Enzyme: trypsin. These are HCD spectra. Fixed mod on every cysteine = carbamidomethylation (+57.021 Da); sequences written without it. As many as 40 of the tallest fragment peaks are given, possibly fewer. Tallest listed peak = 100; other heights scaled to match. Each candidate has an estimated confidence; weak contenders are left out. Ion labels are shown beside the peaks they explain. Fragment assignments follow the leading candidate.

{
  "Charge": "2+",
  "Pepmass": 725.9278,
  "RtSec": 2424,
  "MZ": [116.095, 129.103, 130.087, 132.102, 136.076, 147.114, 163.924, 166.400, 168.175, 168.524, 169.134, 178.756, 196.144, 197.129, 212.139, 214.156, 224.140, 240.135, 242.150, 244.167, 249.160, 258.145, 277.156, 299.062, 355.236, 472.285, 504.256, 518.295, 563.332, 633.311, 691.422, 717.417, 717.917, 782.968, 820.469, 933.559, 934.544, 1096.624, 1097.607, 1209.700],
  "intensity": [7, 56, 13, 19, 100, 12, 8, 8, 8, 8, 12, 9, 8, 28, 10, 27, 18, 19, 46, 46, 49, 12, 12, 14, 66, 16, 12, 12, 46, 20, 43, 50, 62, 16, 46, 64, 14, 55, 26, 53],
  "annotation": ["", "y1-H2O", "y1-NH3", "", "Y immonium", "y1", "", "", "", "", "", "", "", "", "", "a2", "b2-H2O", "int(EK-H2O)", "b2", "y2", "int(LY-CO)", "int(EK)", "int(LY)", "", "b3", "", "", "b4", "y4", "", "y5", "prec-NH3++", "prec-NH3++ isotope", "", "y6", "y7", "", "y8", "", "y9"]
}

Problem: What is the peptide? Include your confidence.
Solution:
1. QLLYLEKYRPK (prob. 99%)

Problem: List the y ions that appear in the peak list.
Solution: y1, y2, y4, y5, y6, y7, y8 and y9.

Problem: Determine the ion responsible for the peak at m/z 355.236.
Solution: Identity of m/z 355.236: b3 - the first 3 residues (QLL), charge 1+.